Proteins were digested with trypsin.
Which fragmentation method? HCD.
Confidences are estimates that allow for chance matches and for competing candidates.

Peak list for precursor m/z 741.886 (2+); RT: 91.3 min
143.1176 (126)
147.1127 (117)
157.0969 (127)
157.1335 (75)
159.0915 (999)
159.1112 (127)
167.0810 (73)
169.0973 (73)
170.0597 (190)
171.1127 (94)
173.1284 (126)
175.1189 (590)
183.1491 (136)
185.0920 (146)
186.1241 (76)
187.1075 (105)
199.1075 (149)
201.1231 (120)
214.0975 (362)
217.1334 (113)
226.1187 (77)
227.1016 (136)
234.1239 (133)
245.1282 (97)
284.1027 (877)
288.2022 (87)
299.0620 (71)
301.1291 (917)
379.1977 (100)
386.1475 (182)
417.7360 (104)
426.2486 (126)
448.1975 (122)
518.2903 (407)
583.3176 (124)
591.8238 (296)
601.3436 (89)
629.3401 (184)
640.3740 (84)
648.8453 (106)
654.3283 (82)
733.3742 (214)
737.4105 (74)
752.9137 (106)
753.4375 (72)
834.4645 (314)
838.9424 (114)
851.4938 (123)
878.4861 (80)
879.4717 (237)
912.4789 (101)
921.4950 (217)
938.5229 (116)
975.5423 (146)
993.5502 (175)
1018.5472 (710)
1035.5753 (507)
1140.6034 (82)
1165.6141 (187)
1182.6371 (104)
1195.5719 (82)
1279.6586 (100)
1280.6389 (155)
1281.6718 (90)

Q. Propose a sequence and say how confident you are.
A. WNFPSPFYRLR (99%)

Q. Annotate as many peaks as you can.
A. 157.0969 is internal PS-CO | 159.0915 is imm W | 167.0810 is internal PS-H2O | 175.1189 is y1+ | 185.0920 is internal PS | 217.1334 is internal FP-CO | 245.1282 is internal FP | 284.1027 is b2-NH3+ | 288.2022 is y2+ | 301.1291 is b2+ | 417.7360 is y6-NH3++ | 426.2486 is y6++ | 448.1975 is b3+ | 518.2903 is y8++ | 583.3176 is y9-NH3++ | 591.8238 is y9++ | 648.8453 is y10++ | 733.3742 is prec-NH3++ | 737.4105 is y5-NH3+ | 834.4645 is y6-NH3+ | 851.4938 is y6+ | 921.4950 is y7-NH3+ | 938.5229 is y7+ | 1018.5472 is y8-NH3+ | 1035.5753 is y8+ | 1165.6141 is y9-NH3+ | 1182.6371 is y9+ | 1195.5719 is b9+ | 1279.6586 is y10-NH3+